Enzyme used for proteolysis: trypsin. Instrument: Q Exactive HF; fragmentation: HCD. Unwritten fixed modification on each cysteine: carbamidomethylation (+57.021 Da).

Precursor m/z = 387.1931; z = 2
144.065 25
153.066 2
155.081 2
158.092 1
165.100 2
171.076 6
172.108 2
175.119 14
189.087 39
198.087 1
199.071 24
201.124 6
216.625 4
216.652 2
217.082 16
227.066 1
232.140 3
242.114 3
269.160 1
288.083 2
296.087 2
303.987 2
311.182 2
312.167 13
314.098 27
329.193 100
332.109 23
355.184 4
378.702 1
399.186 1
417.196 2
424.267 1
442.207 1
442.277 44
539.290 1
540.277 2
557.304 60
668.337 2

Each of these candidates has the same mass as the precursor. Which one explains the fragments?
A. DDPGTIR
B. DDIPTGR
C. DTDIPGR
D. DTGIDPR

C; DTDIPGR.

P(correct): 99%
Annotated peaks: 155.081 [internal-PG], 158.092 [y1-17], 175.119 [y1], 189.087 [a2], 199.071 [b2-18], 217.082 [b2], 232.140 [y2], 311.182 [y3-18], 312.167 [y3-17], 314.098 [b3-18], 329.193 [y3], 332.109 [b3], 424.267 [y4-18], 442.277 [y4], 539.290 [y5-18], 540.277 [y5-17], 557.304 [y5]